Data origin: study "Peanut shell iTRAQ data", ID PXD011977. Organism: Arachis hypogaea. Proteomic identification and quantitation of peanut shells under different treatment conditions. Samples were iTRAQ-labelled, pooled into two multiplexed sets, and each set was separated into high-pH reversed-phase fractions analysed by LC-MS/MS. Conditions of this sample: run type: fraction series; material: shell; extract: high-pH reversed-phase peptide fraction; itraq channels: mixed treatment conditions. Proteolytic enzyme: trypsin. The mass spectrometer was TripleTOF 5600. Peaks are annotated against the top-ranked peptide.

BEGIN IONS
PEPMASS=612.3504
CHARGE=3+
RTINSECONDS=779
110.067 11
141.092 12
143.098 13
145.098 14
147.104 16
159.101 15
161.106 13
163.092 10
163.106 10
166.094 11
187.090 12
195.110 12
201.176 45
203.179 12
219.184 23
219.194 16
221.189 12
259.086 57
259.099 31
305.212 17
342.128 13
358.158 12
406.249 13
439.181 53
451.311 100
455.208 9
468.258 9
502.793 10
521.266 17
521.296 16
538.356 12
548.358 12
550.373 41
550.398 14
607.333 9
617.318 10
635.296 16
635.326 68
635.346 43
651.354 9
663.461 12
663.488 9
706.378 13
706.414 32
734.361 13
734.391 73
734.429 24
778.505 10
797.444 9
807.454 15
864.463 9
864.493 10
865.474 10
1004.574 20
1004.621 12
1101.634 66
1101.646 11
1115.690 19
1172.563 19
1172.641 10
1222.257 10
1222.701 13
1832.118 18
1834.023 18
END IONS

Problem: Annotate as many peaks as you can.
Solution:
mz,ion
305.212,tag ion
342.128,internal PED
358.158,internal EDI
406.249,b1
439.181,internal PPED
451.311,y1
455.208,internal PEDI
502.793,y6++
521.296,b2
550.373,y2
607.333,a3
617.318,b3-H2O
635.326,b3
663.461,y3
706.378,y10-H2O++
734.391,b4
778.505,y4
1004.574,y6
1101.646,y7
1172.563,b8

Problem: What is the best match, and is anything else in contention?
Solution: [iTRAQ8plex]-TDNVPPEDIVK[iTRAQ8plex]
Confidence in the match: secure, 99%